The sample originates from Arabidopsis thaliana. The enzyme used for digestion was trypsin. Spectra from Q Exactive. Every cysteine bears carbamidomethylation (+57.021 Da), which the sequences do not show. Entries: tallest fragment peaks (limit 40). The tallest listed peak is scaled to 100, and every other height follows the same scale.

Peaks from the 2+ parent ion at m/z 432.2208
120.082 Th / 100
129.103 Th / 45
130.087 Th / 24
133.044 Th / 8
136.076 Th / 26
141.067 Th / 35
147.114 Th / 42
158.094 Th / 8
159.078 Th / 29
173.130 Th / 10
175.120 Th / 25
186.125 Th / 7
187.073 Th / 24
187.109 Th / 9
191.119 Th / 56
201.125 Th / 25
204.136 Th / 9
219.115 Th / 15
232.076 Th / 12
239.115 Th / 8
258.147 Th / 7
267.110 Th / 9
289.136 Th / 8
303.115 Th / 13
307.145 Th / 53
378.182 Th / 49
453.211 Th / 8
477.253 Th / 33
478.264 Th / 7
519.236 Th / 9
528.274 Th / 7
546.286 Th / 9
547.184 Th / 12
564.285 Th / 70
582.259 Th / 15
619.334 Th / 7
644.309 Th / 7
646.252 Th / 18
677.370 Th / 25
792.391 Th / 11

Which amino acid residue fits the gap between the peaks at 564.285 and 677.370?
Difference 113.085, in line with leucine or isoleucine (L/I) (residue mass 113.084).

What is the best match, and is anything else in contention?
* ADLSVACK	99%

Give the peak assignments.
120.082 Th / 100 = ?
129.103 Th / 45 = y1-H2O
130.087 Th / 24 = y1-NH3
133.044 Th / 8 = C(cam) immonium
136.076 Th / 26 = ?
141.067 Th / 35 = ?
147.114 Th / 42 = y1
158.094 Th / 8 = ?
159.078 Th / 29 = a2
173.130 Th / 10 = internal-LS-CO
175.120 Th / 25 = ?
186.125 Th / 7 = ?
187.073 Th / 24 = b2
187.109 Th / 9 = internal-SV
191.119 Th / 56 = ?
201.125 Th / 25 = internal-LS
204.136 Th / 9 = ?
219.115 Th / 15 = ?
232.076 Th / 12 = internal-AC
239.115 Th / 8 = ?
258.147 Th / 7 = internal-SVA
267.110 Th / 9 = ?
289.136 Th / 8 = y2-H2O
303.115 Th / 13 = ?
307.145 Th / 53 = y2
378.182 Th / 49 = y3
453.211 Th / 8 = ?
477.253 Th / 33 = y4
478.264 Th / 7 = ?
519.236 Th / 9 = ?
528.274 Th / 7 = ?
546.286 Th / 9 = ?
547.184 Th / 12 = ?
564.285 Th / 70 = y5
582.259 Th / 15 = ?
619.334 Th / 7 = ?
644.309 Th / 7 = ?
646.252 Th / 18 = ?
677.370 Th / 25 = y6
792.391 Th / 11 = y7

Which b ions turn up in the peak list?
b2.

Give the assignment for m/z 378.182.
Ion: y3. m/z: 378.182. Corresponds to the last 3 residues (ACK), charge 1+.

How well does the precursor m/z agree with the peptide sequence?
A theoretical m/z of 432.2182 puts the error at +6.0 ppm.